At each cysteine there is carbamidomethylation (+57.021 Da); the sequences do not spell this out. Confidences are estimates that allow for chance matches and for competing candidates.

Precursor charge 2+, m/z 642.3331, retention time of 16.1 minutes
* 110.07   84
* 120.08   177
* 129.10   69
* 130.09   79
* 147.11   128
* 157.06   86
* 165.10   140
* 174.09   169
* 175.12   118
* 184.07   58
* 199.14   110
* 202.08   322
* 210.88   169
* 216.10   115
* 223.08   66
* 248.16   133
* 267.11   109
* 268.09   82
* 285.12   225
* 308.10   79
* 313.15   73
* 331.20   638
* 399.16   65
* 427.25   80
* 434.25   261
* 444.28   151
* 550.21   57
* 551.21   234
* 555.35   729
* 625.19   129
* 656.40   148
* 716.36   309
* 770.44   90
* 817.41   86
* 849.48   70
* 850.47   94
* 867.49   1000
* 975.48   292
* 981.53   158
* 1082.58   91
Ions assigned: y1 (147.11), y2 (248.16), y5 (555.35), y6 (656.40), y7 (770.44), y8 (867.49), y8++ (434.25), y9 (981.53), y10 (1082.58), b2 (202.08), y1-H2O (129.10), y1-NH3 (130.09), y8-H2O (849.48), b2-H2O (184.07), b3-H2O (285.12), b4-H2O (399.16), a2 (174.09), TN internal (216.10), TNP internal (313.15)
Likeliest peptide: NSTNPNTPPITK
Chance of being right: 0.99
Other contenders: nothing close
Modifications: none
Chemical formula: C54H90N16O20
Theoretical neutral mass: 1282.6517 Da
Cleavages seen: 8 of 11
Source protein: Uncharacterized protein LOC116306451 (LOC116306451, A0A6P8J2T4)
Position in protein: 72-83
Observed mass: 1282.652 Da
Residues the ladder does not order: N1-S2, P8-I10

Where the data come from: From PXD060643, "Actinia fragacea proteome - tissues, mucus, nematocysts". Organism: Actinia fragacea. Digestion: trypsin. Acquired on Q Exactive HF.